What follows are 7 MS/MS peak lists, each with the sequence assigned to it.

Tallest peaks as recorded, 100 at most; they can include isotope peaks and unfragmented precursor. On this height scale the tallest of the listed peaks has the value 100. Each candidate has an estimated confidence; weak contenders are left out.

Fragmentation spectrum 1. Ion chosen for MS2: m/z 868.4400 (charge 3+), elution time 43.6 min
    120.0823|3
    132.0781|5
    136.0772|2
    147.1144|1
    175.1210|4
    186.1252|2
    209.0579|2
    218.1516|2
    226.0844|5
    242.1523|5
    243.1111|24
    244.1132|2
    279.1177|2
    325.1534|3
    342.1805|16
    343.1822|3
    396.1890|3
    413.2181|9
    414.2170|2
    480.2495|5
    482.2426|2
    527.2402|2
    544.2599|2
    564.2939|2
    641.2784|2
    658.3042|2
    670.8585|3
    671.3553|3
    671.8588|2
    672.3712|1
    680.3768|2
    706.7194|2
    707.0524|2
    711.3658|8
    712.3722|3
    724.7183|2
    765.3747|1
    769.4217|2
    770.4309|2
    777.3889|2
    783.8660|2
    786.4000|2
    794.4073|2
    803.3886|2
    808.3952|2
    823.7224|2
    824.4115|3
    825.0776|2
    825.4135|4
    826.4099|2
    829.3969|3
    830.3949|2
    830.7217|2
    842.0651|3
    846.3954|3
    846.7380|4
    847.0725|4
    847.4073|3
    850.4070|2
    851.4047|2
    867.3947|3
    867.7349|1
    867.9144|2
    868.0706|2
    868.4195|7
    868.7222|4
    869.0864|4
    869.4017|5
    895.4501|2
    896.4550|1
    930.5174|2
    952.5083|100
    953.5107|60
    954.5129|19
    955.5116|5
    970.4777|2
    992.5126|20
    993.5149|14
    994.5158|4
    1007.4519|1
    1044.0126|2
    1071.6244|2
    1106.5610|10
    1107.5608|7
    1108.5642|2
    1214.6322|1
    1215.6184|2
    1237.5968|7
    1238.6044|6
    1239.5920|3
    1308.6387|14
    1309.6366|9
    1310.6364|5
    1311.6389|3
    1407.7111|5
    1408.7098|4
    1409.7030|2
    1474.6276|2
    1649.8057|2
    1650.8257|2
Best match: ERLIGDAAKNQVAMNPTNTVFDAK
Reliability: 0.90
Labelled peaks:
m/z 992.5126: y9+
m/z 342.1805: NQV internal
m/z 1308.6387: y12+
m/z 993.5149: y9+ M+1
m/z 1106.5610: y10+
m/z 413.2181: NQVA internal
m/z 1309.6366: y12+ M+1
m/z 1107.5608: y10+ M+1
m/z 1237.5968: y11+
m/z 1238.6044: y11+ M+1
m/z 1407.7111: y13+
m/z 1310.6364: y12+ M+2
m/z 480.2495: y4+
m/z 825.4135: y15++
m/z 994.5158: y9+ M+2
m/z 1408.7098: y13+ M+1
m/z 120.0823: immonium F
m/z 343.1822: NQV internal M+1
m/z 1311.6389: y12+ M+3
m/z 1409.7030: y13+ M+2
m/z 1108.5642: y10+ M+2
m/z 218.1516: y2+
m/z 1649.8057: y15+
m/z 680.3768: y6+
m/z 777.3889: y7-NH3+
m/z 895.4501: y8+
m/z 794.4073: y7+
m/z 147.1144: y1+
m/z 896.4550: y8+ M+1

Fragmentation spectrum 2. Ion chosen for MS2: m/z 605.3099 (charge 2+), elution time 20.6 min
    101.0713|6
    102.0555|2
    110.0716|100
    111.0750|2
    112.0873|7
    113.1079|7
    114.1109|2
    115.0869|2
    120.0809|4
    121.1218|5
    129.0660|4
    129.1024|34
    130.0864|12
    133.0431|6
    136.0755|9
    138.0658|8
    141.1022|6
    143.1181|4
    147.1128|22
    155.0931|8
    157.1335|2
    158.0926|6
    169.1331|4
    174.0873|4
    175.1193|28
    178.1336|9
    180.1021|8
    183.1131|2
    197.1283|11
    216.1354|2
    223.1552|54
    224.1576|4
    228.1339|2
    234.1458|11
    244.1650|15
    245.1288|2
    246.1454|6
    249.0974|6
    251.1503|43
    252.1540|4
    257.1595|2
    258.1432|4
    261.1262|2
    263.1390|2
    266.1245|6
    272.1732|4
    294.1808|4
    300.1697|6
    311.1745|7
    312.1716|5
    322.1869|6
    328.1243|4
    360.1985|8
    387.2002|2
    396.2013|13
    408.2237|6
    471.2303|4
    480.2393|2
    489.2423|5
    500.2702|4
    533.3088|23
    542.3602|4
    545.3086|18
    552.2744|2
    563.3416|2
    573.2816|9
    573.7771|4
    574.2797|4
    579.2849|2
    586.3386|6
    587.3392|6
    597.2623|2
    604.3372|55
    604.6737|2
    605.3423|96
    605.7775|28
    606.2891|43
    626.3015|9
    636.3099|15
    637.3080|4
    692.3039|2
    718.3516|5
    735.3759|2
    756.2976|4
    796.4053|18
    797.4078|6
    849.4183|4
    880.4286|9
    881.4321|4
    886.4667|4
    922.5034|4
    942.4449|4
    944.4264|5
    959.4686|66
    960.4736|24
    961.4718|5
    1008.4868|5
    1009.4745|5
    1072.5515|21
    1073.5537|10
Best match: HLYGLHEGQR
Reliability: 0.99
Labelled peaks:
m/z 110.0716: immonium H
m/z 959.4686: y8+
m/z 223.1552: a2+
m/z 251.1503: b2+
m/z 175.1193: y1+
m/z 960.4736: y8+ M+1
m/z 1072.5515: y9+
m/z 796.4053: y7+
m/z 396.2013: b3-H2O+
m/z 1073.5537: y9+ M+1
m/z 626.3015: y5+
m/z 136.0755: immonium Y
m/z 360.1985: y3+
m/z 112.0873: immonium R-NH3
m/z 101.0713: immonium Q
m/z 158.0926: y1-NH3+
m/z 797.4078: y7+ M+1
m/z 961.4718: y8+ M+2
m/z 489.2423: y4+
m/z 252.1540: b2+ M+1
m/z 224.1576: a2+ M+1
m/z 942.4449: y8-NH3+
m/z 471.2303: b4+
m/z 102.0555: immonium E
m/z 480.2393: y8++
m/z 111.0750: immonium H M+1

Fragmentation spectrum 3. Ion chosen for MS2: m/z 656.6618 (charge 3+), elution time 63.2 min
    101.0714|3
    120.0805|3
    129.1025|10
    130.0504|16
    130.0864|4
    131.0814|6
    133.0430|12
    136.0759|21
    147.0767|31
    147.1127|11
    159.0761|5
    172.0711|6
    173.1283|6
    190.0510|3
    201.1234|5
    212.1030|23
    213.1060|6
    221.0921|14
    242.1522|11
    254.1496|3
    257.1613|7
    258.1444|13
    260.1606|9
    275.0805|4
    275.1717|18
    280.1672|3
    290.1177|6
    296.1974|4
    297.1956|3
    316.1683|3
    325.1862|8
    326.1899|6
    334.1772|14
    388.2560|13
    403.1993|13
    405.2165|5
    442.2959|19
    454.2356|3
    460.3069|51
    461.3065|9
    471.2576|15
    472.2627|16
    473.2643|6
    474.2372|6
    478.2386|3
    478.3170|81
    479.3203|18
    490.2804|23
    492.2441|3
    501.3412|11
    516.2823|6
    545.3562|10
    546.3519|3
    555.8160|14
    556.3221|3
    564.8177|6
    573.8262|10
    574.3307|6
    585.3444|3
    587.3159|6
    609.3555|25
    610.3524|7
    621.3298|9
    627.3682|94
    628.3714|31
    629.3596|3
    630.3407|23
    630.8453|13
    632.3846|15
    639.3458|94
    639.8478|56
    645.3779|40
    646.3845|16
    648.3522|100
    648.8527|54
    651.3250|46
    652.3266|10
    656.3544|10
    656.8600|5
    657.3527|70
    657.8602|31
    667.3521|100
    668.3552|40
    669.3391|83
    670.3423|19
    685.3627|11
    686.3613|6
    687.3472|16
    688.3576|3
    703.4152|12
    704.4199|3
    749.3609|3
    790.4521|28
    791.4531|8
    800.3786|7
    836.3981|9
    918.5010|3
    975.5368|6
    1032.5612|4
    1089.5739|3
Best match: YGLASIC[Carbamidomethyl]NGGGGASAMLIQK
Reliability: 0.99
Labelled peaks:
m/z 790.4521: y7+
m/z 136.0759: immonium Y
m/z 275.1717: y2+
m/z 632.3846: y5+
m/z 334.1772: b3+
m/z 221.0921: b2+
m/z 258.1444: y2-NH3+
m/z 388.2560: y3+
m/z 703.4152: y6+
m/z 133.0430: immonium C(cam)
m/z 501.3412: y4+
m/z 147.1127: y1+
m/z 129.1025: y1-H2O+
m/z 791.4531: y7+ M+1
m/z 257.1613: y2-H2O+
m/z 975.5368: y10+
m/z 587.3159: b6-H2O+
m/z 474.2372: b5-H2O+
m/z 405.2165: b4+
m/z 130.0864: y1-NH3+
m/z 1032.5612: y11+
m/z 1089.5739: y12+
m/z 101.0714: immonium Q
m/z 704.4199: y6+ M+1
m/z 492.2441: b5+
m/z 316.1683: b3-H2O+
m/z 918.5010: y9+

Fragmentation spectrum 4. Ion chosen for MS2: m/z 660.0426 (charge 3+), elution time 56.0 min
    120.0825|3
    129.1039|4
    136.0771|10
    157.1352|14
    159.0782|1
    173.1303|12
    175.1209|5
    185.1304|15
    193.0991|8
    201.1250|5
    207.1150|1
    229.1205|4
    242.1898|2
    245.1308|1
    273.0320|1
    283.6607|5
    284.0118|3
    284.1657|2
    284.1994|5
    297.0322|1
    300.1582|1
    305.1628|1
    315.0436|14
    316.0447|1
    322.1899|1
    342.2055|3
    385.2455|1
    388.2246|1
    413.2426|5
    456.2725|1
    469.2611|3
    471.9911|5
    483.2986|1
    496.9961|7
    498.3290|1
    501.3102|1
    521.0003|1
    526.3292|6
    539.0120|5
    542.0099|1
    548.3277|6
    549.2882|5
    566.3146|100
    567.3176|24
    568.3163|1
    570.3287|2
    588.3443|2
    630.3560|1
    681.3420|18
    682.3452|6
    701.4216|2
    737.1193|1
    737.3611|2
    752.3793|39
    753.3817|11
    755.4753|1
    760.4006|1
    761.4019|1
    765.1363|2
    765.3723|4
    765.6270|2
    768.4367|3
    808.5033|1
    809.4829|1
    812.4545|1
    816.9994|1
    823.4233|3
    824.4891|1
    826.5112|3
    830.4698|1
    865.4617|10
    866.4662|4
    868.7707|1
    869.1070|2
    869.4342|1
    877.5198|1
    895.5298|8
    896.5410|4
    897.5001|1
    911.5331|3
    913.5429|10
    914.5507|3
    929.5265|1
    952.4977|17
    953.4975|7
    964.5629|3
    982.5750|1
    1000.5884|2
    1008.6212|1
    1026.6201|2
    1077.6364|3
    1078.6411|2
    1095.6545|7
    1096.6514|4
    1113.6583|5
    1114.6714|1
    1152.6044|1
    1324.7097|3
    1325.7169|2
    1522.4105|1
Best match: LLGLEKTASISIADPFFR
Reliability: 0.99
Labelled peaks:
m/z 566.3146: y4+
m/z 752.3793: y6+
m/z 567.3176: y4+ M+1
m/z 681.3420: y5+
m/z 952.4977: y8+
m/z 185.1304: IA internal
m/z 157.1352: IA-CO internal
m/z 173.1303: SI-CO internal
m/z 753.3817: y6+ M+1
m/z 913.5429: b9+
m/z 865.4617: y7+
m/z 895.5298: b9-H2O+
m/z 1095.6545: b11-H2O+
m/z 953.4975: y8+ M+1
m/z 526.3292: b5+
m/z 682.3452: y5+ M+1
m/z 548.3277: b11-H2O++
m/z 1113.6583: b11+
m/z 175.1209: y1+
m/z 201.1250: SI internal
m/z 284.1994: b3+
m/z 413.2426: LGLE internal
m/z 283.6607: y4++
m/z 549.2882: y4-NH3+
m/z 1096.6514: b11-H2O+ M+1
m/z 866.4662: y7+ M+1
m/z 896.5410: b9-H2O+ M+1
m/z 826.5112: b8+
m/z 1324.7097: y12+
m/z 469.2611: y3+
m/z 120.0825: immonium F
m/z 914.5507: b9+ M+1
m/z 1325.7169: y12+ M+1
m/z 1026.6201: b10+
m/z 305.1628: y2-NH3+
m/z 808.5033: b8-H2O+
m/z 568.3163: y4+ M+2
m/z 245.1308: PF internal
m/z 322.1899: y2+
m/z 1114.6714: b11+ M+1
m/z 1008.6212: b10-H2O+
m/z 388.2246: KTAS internal
m/z 300.1582: GLE internal
m/z 755.4753: b7+
m/z 385.2455: ISIA internal
m/z 809.4829: b8-NH3+
m/z 159.0782: AS internal

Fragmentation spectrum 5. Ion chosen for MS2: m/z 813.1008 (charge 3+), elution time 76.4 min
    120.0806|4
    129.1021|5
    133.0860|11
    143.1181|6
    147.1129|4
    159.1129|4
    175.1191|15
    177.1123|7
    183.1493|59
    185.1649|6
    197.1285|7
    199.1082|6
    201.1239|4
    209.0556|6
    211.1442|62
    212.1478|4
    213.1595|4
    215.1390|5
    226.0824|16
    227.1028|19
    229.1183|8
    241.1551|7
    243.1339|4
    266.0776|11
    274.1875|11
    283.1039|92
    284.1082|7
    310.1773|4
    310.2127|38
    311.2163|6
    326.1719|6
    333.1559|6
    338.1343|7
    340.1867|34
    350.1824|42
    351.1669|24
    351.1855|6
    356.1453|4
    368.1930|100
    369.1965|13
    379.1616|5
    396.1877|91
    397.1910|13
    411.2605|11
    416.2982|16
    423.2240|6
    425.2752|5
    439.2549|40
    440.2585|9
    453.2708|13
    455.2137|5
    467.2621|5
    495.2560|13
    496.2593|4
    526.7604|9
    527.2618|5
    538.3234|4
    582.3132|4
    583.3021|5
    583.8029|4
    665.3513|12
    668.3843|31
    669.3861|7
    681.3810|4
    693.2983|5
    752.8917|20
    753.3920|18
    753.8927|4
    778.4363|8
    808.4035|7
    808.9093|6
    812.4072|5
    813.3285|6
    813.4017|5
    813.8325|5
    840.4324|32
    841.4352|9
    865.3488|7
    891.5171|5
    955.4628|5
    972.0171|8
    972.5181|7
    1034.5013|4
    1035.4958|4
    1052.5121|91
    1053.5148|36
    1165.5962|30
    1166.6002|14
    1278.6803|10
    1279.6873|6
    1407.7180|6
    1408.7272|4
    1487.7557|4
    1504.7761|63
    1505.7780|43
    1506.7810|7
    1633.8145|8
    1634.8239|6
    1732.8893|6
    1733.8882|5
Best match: [Gln->pyro-Glu]-QNGIVPIVEPEILPDGDHDLKR
Reliability: 0.99
Labelled peaks:
m/z 368.1930: a4+
m/z 283.1039: b3+
m/z 1052.5121: y9+
m/z 396.1877: b4+
m/z 1504.7761: y13+
m/z 211.1442: PI internal
m/z 183.1493: PI-CO internal
m/z 1505.7780: y13+ M+1
m/z 439.2549: PIVE internal
m/z 310.2127: IVP internal
m/z 1053.5148: y9+ M+1
m/z 340.1867: PEI internal
m/z 840.4324: y7+
m/z 668.3843: y5+
m/z 1165.5962: y10+
m/z 752.8917: y13++
m/z 227.1028: EP internal
m/z 753.3920: y13++ M+1
m/z 226.0824: b2+
m/z 416.2982: y3+
m/z 175.1191: y1+
m/z 1166.6002: y10+ M+1
m/z 397.1910: b4+ M+1
m/z 369.1965: a4+ M+1
m/z 453.2708: PEIL internal
m/z 495.2560: b5+
m/z 665.3513: PIVEPE internal
m/z 266.0776: b3-NH3+
m/z 1278.6803: y11+
m/z 841.4352: y7+ M+1
m/z 526.7604: y9++
m/z 440.2585: PIVE internal M+1
m/z 972.0171: y17++
m/z 1633.8145: y14+
m/z 229.1183: VE internal
m/z 669.3861: y5+ M+1
m/z 284.1082: b3+ M+1
m/z 1506.7810: y13+ M+2
m/z 972.5181: y17++ M+1
m/z 808.4035: y14-H2O++
m/z 197.1285: VP internal
m/z 338.1343: EPE-H2O internal
m/z 311.2163: IVP internal M+1
m/z 1732.8893: y15+
m/z 808.9093: y14-H2O++ M+1
m/z 1407.7180: y12+
m/z 199.1082: EP-CO internal
m/z 1279.6873: y11+ M+1
m/z 1634.8239: y14+ M+1
m/z 326.1719: VEP internal
m/z 185.1649: IV-CO internal
m/z 209.0556: b2-NH3+
m/z 1733.8882: y15+ M+1
m/z 379.1616: b4-NH3+
m/z 955.4628: y8+
m/z 467.2621: a5+
m/z 527.2618: y9++ M+1
m/z 583.3021: y10++
m/z 455.2137: VEPE internal
m/z 215.1390: EI-CO internal
m/z 1034.5013: y9-H2O+
m/z 212.1478: PI internal M+1
m/z 201.1239: VE-CO internal
m/z 213.1595: IV internal
m/z 496.2593: b5+ M+1
m/z 1487.7557: y13-NH3+
m/z 1035.4958: y9-H2O+ M+1
m/z 1408.7272: y12+ M+1
m/z 243.1339: EI internal
m/z 753.8927: y13++ M+2
m/z 583.8029: y10++ M+1
m/z 356.1453: EPE internal

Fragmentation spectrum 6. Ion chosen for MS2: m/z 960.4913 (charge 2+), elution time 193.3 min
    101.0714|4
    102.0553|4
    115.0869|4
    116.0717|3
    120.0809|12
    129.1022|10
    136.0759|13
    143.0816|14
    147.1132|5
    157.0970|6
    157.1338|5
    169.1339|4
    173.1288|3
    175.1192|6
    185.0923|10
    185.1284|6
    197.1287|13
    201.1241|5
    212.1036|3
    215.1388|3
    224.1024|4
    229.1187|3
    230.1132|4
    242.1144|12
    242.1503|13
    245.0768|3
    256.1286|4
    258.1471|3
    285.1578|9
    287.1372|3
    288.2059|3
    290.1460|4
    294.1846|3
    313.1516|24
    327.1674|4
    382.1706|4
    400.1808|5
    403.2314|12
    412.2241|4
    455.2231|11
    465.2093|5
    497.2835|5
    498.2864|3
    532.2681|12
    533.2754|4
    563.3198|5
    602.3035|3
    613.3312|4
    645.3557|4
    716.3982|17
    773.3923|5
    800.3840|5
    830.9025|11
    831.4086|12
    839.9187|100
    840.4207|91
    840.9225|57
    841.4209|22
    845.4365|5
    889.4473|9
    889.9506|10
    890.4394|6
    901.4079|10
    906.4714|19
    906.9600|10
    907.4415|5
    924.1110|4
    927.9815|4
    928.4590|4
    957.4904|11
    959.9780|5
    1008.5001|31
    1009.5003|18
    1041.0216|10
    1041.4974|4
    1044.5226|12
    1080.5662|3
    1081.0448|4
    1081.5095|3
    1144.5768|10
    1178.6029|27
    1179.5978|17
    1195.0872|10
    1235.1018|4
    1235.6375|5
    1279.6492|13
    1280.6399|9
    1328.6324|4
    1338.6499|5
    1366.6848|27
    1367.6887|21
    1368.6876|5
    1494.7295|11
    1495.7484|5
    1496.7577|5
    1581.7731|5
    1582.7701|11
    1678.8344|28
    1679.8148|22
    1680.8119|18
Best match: AAVPSGASTGIYEALELRD
Reliability: 0.99
Labelled peaks:
m/z 839.9187: y16++
m/z 840.4207: y16++ M+1
m/z 840.9225: y16++ M+2
m/z 1008.5001: y8+
m/z 1678.8344: y16+
m/z 1178.6029: y10+
m/z 1366.6848: y12+
m/z 313.1516: PSGA internal
m/z 841.4209: y16++ M+3
m/z 1367.6887: y12+ M+1
m/z 1009.5003: y8+ M+1
m/z 1179.5978: y10+ M+1
m/z 716.3982: y6+
m/z 143.0816: b2+
m/z 197.1287: VP internal
m/z 242.1503: b3+
m/z 1279.6492: y11+
m/z 136.0759: immonium Y
m/z 532.2681: y4+
m/z 403.2314: y3+
m/z 242.1144: PSG internal
m/z 831.4086: y16-H2O++ M+1
m/z 830.9025: y16-H2O++
m/z 1494.7295: y14+
m/z 889.9506: y17++ M+1
m/z 185.0923: PS internal
m/z 889.4473: y17++
m/z 157.0970: PS-CO internal
m/z 185.1284: AL internal
m/z 1368.6876: y12+ M+2
m/z 1581.7731: y15+
m/z 400.1808: PSGAS internal
m/z 845.4365: y7+
m/z 157.1338: AL-CO internal
m/z 224.1024: PSG-H2O internal
m/z 169.1339: VP-CO internal
m/z 533.2754: y4+ M+1
m/z 102.0553: immonium E
m/z 645.3557: y5+
m/z 115.0869: a2+
m/z 290.1460: y2+

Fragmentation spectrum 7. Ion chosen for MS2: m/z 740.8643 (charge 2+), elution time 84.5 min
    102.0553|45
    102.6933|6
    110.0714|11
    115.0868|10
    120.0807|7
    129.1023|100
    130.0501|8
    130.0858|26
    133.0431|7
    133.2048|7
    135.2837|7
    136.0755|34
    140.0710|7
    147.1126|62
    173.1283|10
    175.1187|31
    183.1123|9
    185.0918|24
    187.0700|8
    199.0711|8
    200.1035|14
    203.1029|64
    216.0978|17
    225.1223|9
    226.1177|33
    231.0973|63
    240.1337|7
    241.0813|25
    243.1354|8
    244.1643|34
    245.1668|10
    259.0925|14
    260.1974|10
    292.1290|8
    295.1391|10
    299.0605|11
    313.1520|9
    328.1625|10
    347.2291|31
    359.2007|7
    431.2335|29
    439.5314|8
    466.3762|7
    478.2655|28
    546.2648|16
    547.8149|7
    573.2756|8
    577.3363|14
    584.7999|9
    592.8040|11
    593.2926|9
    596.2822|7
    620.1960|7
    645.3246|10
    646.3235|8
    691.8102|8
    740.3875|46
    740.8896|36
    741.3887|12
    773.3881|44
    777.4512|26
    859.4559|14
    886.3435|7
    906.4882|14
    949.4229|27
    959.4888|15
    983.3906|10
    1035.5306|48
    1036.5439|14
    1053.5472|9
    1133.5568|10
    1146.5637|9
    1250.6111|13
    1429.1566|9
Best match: TESQEETVVMSLK
Reliability: 0.99
Labelled peaks:
m/z 129.1023: y1-H2O+
m/z 203.1029: a2+
m/z 231.0973: b2+
m/z 147.1126: y1+
m/z 1035.5306: y9+
m/z 102.0553: immonium E
m/z 347.2291: y3+
m/z 431.2335: TVVM internal
m/z 478.2655: y4+
m/z 130.0858: y1-NH3+
m/z 777.4512: y7+
m/z 906.4882: y8+
m/z 577.3363: y5+
m/z 1250.6111: y11+
m/z 260.1974: y2+
m/z 1146.5637: y10-NH3+

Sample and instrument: Organism of origin: Homo sapiens. For these spectra the fragmentation method was HCD.